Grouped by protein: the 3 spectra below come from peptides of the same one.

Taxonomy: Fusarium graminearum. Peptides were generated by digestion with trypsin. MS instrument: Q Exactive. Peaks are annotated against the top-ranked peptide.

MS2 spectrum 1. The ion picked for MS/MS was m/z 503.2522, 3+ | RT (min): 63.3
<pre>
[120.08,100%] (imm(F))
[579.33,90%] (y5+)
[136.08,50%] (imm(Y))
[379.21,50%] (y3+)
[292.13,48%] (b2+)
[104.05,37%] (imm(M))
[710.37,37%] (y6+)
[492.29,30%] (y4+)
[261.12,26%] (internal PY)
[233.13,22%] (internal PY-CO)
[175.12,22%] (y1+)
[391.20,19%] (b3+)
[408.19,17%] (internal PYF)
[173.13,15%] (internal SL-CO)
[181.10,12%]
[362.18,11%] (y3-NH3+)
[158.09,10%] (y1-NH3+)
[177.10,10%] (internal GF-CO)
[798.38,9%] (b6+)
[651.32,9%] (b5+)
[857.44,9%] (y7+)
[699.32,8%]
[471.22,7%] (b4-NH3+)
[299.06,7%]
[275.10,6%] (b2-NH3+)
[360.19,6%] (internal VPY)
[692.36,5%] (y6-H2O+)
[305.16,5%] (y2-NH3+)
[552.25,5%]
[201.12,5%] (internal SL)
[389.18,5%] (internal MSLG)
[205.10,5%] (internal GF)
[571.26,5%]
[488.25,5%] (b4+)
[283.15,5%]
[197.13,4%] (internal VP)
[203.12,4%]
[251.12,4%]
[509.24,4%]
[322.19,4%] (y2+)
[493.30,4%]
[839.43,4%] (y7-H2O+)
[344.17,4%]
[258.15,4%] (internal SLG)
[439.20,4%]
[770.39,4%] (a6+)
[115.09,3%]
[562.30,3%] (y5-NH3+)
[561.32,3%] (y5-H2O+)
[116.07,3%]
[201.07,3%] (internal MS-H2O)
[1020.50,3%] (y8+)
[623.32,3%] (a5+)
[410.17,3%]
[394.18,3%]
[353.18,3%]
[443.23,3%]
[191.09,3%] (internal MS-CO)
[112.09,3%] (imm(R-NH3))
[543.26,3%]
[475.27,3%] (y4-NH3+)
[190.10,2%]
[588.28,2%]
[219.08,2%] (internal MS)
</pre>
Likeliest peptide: YQVPYFMSLGFR, probability 99%

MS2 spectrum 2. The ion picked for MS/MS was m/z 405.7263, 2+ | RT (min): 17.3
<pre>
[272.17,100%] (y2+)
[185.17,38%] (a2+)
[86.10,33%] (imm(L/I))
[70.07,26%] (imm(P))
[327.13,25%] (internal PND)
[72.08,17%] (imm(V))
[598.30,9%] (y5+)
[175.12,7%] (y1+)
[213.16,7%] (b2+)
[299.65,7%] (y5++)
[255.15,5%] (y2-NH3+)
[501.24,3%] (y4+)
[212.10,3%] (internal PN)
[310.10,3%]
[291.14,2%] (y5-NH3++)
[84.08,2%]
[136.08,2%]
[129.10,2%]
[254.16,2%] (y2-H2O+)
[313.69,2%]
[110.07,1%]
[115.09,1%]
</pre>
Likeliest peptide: LVPNDPR, probability 99%

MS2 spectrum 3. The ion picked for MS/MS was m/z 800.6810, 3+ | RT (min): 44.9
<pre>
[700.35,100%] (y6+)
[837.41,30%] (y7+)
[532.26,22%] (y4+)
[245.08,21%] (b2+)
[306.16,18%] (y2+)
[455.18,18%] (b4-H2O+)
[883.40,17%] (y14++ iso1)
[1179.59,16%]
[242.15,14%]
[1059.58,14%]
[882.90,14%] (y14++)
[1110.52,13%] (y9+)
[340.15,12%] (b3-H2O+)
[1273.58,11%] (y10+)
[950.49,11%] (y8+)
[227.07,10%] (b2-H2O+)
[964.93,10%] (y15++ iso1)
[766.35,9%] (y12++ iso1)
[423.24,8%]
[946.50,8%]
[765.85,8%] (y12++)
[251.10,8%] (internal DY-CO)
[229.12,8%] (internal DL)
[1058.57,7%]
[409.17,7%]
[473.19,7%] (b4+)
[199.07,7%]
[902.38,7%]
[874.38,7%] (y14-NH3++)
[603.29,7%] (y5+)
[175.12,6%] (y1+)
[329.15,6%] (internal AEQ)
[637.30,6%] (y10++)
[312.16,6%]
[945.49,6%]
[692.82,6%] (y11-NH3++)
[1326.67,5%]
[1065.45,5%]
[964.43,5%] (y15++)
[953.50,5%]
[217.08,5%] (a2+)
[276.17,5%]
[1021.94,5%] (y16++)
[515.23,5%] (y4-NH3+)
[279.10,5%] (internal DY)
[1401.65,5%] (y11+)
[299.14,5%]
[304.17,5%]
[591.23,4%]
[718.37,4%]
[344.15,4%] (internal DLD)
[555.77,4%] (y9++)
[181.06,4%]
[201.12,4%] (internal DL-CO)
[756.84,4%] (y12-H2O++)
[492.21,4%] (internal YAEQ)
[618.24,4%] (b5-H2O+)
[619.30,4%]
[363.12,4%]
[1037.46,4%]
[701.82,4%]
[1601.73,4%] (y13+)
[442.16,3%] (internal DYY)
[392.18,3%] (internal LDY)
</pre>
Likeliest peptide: EDLDYYAEQYC[Carbamidomethyl]LHPAPEMR, probability 99%

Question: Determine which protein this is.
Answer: AB hydrolase-1 domain-containing protein (FUG_LOCUS103955, A0A2H3FI18, Gibberella zeae).

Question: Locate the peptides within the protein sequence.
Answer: LVPNDPR (6-12), YQVPYFMSLGFR (55-66), EDLDYYAEQYCLHPAPEMR (228-246).

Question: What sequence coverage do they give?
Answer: 38/344 residues (11%).